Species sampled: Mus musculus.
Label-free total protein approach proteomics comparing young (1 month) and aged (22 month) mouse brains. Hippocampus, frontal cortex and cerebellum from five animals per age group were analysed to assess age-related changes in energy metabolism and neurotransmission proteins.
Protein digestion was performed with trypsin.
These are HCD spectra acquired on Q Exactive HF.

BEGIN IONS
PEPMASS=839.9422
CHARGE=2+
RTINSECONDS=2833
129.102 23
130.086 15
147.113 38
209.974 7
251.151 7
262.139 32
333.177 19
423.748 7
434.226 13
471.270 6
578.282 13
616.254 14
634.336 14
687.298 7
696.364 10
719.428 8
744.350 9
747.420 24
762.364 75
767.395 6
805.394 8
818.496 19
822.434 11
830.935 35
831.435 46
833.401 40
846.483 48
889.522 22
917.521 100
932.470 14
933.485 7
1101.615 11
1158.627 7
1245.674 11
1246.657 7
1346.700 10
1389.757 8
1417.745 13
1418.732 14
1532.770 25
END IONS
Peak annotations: 147.113 [y1] | 262.139 [y2] | 333.177 [y3] | 434.226 [y4] | 578.282 [y6] | 762.364 [y8] | 833.401 [y9] | 932.470 [y10] | 471.270 [b5] | 634.336 [b6] | 747.420 [b7] | 846.483 [b8] | 423.748 [b8^2+] | 917.521 [b9] | 1101.615 [b11] | 1158.627 [b12] | 1245.674 [b13] | 1346.700 [b14] | 1417.745 [b15] | 1532.770 [b16] | 129.102 [y1-18] | 130.086 [y1-17] | 744.350 [y8-18] | 1418.732 [y15-17] | 889.522 [a9] | 1389.757 [a15] | 830.935 [precursor-18^2+] | 831.435 [precursor-17^2+]
Proposed peptides: {"RSGVAYIVAPSGSTADK": 0.99}
PTMs: none | Chemical formula: C72H119N21O25 | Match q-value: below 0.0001 | Taxon: Mus musculus | Neutral mass: 1677.870 Da